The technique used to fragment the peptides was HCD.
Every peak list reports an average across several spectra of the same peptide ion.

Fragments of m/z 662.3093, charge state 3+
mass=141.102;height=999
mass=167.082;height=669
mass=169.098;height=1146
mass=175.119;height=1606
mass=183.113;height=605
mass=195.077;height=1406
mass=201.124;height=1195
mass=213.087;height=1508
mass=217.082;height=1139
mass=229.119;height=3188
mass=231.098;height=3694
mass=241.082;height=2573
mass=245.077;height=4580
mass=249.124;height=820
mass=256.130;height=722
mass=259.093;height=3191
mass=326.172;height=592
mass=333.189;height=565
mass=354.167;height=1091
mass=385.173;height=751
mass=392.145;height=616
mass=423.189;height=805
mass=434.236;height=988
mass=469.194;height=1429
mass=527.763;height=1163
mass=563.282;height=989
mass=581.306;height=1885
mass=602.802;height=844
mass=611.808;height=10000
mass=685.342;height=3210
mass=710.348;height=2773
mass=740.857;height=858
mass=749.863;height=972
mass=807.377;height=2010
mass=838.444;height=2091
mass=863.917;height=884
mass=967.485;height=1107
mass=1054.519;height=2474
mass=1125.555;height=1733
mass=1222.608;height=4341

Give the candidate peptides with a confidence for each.
EELDEFPASEKEFTSAR (99%)

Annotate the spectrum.
ion	m/z
int PA-CO	141.102
int PA	169.098
y1	175.119
int LD-CO	201.124
int SE	217.082
int LD	229.119
a2	231.098
b2-H2O	241.082
int DE	245.077
int FT	249.124
int PAS	256.130
b2	259.093
y3	333.189
b3-H2O	354.167
int PASE	385.173
int DEF	392.145
y4	434.236
b4-H2O	469.194
y9^2	527.763
y10^2	563.282
y5	581.306
y11-H2O^2	602.802
y11^2	611.808
y12^2	685.342
y6	710.348
y13-H2O^2	740.857
y13^2	749.863
y14^2	807.377
y7	838.444
y15^2	863.917
y8	967.485
y9	1054.519
y10	1125.555
y11	1222.608

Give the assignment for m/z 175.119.
Peak at m/z 175.119, assigned y1: the last residue (R), charge 1+.